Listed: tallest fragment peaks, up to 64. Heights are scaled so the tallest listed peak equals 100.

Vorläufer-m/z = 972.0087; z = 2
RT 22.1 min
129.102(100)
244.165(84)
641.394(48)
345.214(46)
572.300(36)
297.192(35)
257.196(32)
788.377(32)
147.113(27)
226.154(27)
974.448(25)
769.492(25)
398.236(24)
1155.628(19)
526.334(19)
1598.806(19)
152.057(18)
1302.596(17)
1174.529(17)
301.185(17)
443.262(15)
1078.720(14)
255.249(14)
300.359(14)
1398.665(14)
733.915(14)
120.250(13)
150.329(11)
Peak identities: 147.11 -> y1 +K, 244.17 -> y2 +P, 345.21 -> y3 +T, 641.39 -> y6 +PAK, 769.49 -> y7 +K, 1155.63 -> y11, 257.20 -> b2 +KK, 443.26 -> b4 +DA, 572.30 -> b5 +E, 788.38 -> b7 +TD, 974.45 -> b9 +GE, 1174.53 -> b11 +AE, 1302.60 -> b12 +K, 1598.81 -> b15 +PAK, 129.10 -> y1-H2O, 226.15 -> y2-H2O, 526.33 -> y5-H2O, 297.19 -> int KPA, 301.19 -> int AKT, 398.24 -> int PAKT
Potential peptides:
1) KKDAETDGEAEKPAKTPK (firm, 99%)
Modifications: none
Molecular formula: C82H139N23O31
Monoisotopic mass: 1942.0007 Da
Error: +1.1 ppm
Bonds covered: 10 of 17
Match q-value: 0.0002

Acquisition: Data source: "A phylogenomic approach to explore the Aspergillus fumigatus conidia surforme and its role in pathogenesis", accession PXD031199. Recorded for this sample: material: conidial surface peptides (trypsin shaving); medium: potato dextrose agar. The proteins were cleaved with trypsin. These spectra were measured on Q Exactive HF.